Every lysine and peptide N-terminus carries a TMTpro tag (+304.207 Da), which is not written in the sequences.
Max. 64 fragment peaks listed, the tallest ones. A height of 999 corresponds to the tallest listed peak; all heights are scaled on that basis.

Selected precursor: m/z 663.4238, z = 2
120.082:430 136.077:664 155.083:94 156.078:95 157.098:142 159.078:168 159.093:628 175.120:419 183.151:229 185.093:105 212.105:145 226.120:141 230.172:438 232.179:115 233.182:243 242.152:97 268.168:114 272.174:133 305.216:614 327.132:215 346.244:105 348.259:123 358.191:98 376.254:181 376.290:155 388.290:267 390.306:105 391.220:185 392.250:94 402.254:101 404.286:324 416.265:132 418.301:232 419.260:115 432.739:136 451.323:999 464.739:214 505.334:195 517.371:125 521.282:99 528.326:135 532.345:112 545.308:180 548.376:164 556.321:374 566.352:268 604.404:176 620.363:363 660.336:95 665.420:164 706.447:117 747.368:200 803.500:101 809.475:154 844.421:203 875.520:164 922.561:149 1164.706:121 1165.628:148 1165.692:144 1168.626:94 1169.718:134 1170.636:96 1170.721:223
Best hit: VLSGVDK
Est. probability: 99%
Calculated mass: 1324.8211 Da
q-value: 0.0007
Order not shown by the fragments: none
What each peak is: {"305.216": "intact tag", "376.290": "a1+", "404.286": "b1+", "451.323": "y1+", "517.371": "b2+", "566.352": "y2+", "604.404": "b3+", "665.420": "y3+", "809.475": "y5+", "875.520": "b6+", "922.561": "y6+"}

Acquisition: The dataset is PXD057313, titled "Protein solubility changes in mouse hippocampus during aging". Organism: Mus musculus. Conditions of this sample: run type: fraction series; material: hippocampus; fraction: 8. The enzyme used for digestion was trypsin. Spectra were recorded on Orbitrap Exploris 480 using HCD fragmentation.